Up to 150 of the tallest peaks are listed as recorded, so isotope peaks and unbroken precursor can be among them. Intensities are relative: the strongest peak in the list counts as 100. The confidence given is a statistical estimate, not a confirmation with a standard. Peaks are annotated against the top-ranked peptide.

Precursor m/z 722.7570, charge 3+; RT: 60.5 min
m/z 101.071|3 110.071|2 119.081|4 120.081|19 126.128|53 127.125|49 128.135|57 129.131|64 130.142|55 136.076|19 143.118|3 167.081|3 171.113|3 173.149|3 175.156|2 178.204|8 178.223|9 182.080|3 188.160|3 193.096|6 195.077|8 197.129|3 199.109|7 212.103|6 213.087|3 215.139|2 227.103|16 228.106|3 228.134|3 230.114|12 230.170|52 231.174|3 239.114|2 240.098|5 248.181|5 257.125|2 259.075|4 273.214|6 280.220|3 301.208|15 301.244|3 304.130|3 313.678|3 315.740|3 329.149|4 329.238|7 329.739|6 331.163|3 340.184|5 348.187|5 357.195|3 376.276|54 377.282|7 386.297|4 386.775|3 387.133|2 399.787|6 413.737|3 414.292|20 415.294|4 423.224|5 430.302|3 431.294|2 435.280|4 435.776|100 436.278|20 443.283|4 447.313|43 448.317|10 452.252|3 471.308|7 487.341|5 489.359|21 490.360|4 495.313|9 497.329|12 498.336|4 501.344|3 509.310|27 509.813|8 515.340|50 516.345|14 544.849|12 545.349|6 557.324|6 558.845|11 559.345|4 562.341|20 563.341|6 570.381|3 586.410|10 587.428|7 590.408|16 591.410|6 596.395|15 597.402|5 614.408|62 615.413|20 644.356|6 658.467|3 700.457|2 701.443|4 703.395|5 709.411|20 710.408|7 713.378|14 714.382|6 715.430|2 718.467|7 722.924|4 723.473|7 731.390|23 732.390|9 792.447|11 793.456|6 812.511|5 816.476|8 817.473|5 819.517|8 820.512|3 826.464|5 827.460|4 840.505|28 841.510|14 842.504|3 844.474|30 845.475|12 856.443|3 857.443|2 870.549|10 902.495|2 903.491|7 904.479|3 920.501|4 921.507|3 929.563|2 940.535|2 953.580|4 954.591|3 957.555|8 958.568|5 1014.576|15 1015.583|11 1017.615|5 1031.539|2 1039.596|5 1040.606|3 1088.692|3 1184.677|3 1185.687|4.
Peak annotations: 376.276: y(1) | 489.359: y(2) | 590.408: y(3) | 718.467: y(4) | 819.517: y(5) | 1039.596: y(7) | 329.238: b(1) | 443.283: b(2) | 557.324: b(3) | 644.356: b(4) | 731.390: b(5) | 844.474: b(6) | 957.555: b(7) | 1014.576: b(8) | 1184.677: b(10) | 700.457: y(4)-H2O | 701.443: y(4)-NH3 | 713.378: b(5)-H2O | 826.464: b(6)-H2O | 940.535: b(7)-NH3 | 301.244: a(1) | 703.395: a(5) | 816.476: a(6) | 929.563: a(7) | 228.134: internal-GLG | 331.163: internal-TQT | 101.071: imm(Q) | 136.076: imm(Y) | 230.170: tag ion | 126.128: tag reporter | 127.125: tag reporter | 128.135: tag reporter | 129.131: tag reporter | 130.142: tag reporter | 231.174: tag ion 13C | 377.282: y(1) 13C | 490.360: y(2) 13C | 591.410: y(3) 13C | 714.382: b(5)-H2O 13C | 732.390: b(5) 13C | 817.473: a(6) 13C | 845.475: b(6) 13C | 1015.583: b(8) 13C | 1040.606: y(7) 13C | 1185.687: b(10) 13C
Candidate sequences:
1. (+229.16)-VNNSSLIGLGYTQTLK(+229.16) (99%)
Mods: a TMT 6/10/11-plex tag on the N-terminus and a TMT 6/10/11-plex tag on K16; Formula: C91[13C]8H166N22[15N]2O29; Calculated monoisotopic mass: 2165.2462 Da; Error: +1.4 ppm; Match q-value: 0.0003; Taxon: Mus musculus; Precursor neutral mass: 2165.249 Da; Order taken from the database: none

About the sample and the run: Derived from Mus musculus. The sample: run type: fraction series; material: soleus muscle. enzyme=trypsin. MS/MS on LTQ Orbitrap Elite, fragmentation by HCD.